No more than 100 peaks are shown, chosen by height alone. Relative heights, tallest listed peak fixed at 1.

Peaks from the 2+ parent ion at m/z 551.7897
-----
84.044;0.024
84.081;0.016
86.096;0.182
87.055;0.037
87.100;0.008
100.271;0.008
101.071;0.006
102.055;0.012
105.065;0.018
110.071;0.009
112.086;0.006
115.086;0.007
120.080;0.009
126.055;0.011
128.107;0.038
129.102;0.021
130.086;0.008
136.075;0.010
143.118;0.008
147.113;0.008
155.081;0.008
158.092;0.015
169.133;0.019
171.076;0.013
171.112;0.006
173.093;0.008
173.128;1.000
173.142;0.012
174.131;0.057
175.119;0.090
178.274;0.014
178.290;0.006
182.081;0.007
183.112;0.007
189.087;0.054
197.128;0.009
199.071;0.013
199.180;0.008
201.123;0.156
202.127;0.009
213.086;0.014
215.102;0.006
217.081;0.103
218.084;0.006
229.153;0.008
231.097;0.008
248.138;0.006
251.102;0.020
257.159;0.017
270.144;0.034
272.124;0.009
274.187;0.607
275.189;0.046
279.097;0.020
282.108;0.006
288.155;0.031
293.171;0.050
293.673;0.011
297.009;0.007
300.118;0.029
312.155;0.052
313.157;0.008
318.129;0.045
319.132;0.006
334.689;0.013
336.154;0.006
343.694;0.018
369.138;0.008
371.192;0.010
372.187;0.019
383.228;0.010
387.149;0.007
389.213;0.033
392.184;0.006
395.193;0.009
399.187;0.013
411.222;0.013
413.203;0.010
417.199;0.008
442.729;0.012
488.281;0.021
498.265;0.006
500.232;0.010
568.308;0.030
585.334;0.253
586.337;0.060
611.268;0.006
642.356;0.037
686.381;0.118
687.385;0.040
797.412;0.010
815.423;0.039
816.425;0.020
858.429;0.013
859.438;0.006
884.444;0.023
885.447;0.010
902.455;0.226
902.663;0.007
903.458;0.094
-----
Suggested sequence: SISETPVDVR, probability 99%
Mods: none
Monoisotopic mass: 1101.5666 Da
Error: -1.6 ppm
Explained intensity: 88%
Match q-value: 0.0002
Order not fixed by the main ion series: S1-I2
Labelled peaks:
immonium E-H2O	84.044
immonium L/I	86.096
immonium L/I M+1	87.100
immonium E	102.055
immonium R-NH3	112.086
y_1-NH3	158.092
internal PV-CO	169.133
a_2	173.128
a_2 M+1	174.131
y_1	175.119
b_2-H2O	183.112
internal SE-CO	189.087
internal PV	197.128
internal SE-H2O	199.071
b_2	201.123
b_2 M+1	202.127
internal ET-H2O	213.086
internal VD	215.102
internal SE	217.081
internal SE M+1	218.084
internal ET	231.097
y_2-NH3	257.159
b_3-H2O	270.144
y_2	274.187
y_2 M+1	275.189
b_3	288.155
y_5++	293.171
y_5++ M+1	293.673
internal SET-H2O	300.118
internal PVD	312.155
internal PVD M+1	313.157
internal SET	318.129
internal SET M+1	319.132
y_6-H2O++	334.689
y_6++	343.694
y_3-NH3	372.187
y_3	389.213
b_4-H2O	399.187
internal PVDV	411.222
internal TPVD	413.203
b_4	417.199
y_8-H2O++	442.729
y_4	488.281
b_5-H2O	500.232
y_5-NH3	568.308
y_5	585.334
y_5 M+1	586.337
y_6	686.381
y_6 M+1	687.385
y_7-H2O	797.412
y_7	815.423
y_7 M+1	816.425
y_8-H2O	884.444
y_8-H2O M+1	885.447
y_8	902.455
y_8 M+1	903.458

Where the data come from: The biological source of the sample is Homo sapiens. The sample: material: conditioned medium; strain: follower subpopulation. The enzyme used for digestion was trypsin. The mass spectrometer used was Thermo Orbitrap Fusion Lumos Tribrid, with HCD as the fragmentation method.